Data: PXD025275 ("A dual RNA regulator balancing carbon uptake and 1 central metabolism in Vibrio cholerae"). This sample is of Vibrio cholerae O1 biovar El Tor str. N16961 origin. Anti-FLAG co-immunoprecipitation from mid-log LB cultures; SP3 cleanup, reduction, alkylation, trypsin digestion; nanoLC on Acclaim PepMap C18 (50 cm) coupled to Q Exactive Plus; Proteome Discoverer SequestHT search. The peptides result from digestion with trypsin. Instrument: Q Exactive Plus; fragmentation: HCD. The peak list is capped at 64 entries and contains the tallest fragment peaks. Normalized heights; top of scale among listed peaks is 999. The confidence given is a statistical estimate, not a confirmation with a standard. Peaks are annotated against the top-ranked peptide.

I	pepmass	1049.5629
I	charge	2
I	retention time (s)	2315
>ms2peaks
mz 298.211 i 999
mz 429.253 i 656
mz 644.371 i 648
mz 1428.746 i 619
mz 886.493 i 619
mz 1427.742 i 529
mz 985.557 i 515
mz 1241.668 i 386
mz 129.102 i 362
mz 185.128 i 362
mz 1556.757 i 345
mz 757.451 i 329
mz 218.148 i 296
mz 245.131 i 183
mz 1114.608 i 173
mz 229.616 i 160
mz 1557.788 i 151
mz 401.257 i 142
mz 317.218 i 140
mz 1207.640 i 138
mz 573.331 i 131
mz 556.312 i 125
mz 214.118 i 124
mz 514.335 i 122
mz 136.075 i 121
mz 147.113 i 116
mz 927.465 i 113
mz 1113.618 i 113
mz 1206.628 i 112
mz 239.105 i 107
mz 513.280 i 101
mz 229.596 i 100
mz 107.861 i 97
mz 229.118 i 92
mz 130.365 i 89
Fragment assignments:
- 147.113: y1
- 218.148: y2
- 317.218: y3
- 573.331: y5
- 644.371: y6
- 757.451: y7
- 886.493: y8
- 985.557: y9
- 1113.618: y10
- 1241.668: y11
- 1427.742: y13
- 185.128: b2
- 298.211: b3
- 429.253: b4
- 129.102: y1-H2O
- 556.312: y5-NH3
- 401.257: a4
- 229.118: internal-VE
- 245.131: internal-LM
- 1428.746: y13 iso1
Best candidate: ALLMLEGEQQVEIAQQVAK
Estimated probability: 0.99
Next best: none
Molecular formula: C91H156N24O30S
Theoretical neutral mass: 2097.1140 Da
Mass error: -1.3 ppm
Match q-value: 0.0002
Protein: Probable chromosome-partitioning protein ParB (parB, Q9KNG7)
Protein's organism: Vibrio cholerae
Observed mass: 2097.111 Da